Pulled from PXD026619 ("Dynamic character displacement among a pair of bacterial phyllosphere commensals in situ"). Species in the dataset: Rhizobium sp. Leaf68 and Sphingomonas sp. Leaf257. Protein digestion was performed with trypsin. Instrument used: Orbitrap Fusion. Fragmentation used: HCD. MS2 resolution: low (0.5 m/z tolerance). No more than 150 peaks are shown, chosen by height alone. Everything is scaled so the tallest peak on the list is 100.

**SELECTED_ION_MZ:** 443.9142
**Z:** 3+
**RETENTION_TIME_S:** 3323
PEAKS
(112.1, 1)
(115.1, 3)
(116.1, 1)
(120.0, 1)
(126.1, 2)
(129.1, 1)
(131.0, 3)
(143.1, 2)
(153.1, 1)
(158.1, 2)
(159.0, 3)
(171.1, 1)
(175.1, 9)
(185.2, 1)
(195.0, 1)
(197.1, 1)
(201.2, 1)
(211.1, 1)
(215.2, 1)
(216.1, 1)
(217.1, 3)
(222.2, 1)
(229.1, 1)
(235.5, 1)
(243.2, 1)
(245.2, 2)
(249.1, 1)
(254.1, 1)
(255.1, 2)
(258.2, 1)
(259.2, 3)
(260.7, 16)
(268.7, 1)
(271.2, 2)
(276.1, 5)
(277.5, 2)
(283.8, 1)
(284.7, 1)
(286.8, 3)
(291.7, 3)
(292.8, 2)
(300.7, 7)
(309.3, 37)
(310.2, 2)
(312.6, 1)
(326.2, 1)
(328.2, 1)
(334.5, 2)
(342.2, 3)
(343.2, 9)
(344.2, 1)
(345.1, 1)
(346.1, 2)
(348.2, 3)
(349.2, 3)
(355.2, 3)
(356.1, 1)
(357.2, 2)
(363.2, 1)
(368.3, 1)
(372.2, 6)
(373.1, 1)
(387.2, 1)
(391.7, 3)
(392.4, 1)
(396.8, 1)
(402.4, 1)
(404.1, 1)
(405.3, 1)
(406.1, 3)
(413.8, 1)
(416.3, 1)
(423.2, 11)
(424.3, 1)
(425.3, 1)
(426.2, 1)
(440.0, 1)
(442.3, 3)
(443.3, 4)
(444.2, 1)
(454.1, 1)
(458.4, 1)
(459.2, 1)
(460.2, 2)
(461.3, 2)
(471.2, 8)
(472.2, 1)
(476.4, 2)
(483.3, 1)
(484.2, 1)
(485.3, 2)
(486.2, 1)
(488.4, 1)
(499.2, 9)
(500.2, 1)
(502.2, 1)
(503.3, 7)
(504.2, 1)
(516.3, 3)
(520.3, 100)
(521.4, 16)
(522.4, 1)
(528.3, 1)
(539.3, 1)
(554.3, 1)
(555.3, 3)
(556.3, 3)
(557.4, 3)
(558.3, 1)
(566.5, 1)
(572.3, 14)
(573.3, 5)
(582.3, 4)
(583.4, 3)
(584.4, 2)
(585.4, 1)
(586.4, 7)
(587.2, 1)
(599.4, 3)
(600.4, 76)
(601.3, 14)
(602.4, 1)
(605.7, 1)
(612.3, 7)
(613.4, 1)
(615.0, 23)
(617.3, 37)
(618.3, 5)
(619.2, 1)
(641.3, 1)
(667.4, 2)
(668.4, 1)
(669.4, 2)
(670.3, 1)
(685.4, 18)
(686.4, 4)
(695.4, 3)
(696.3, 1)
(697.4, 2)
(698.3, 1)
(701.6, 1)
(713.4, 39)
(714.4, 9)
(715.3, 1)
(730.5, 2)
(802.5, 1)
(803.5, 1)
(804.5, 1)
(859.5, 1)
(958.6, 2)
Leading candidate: TGGRVELPPFTR (very strong)
Mods: none
Chemical formula: C59H96N18O17
Monoisotopic mass: 1328.7201 Da
Error: +0.5 ppm
Source protein: Gfo/Idh/MocA family oxidoreductase (N4G62_00740, A0ABU5LKV7)
Position in protein: 336-347
Order taken from the database: G3-R4
Fragment ions: y4 520.3, b6 600.4, b7 713.4, y5++ 309.3, y5 617.3, y11++ 615.0, a7 685.4, y4 isotope 521.4, y4++ 260.7, b6 isotope 601.3, a6 572.3, y3 423.2, b7 isotope 714.4, y1 175.1, b5 471.2, b6++ 300.7, y10++ 586.4, y4-NH3 503.3, b4 372.2, y5 isotope 618.3, y2 276.1, b6-H2O 582.3, b7-H2O 695.4, b2 159.0, b4-NH3 355.2, y6 730.5, b5 isotope 472.2, y3 isotope 424.3, y4-NH3 isotope 504.2, b7-H2O isotope 696.3, b4 isotope 373.1, b4-NH3 isotope 356.1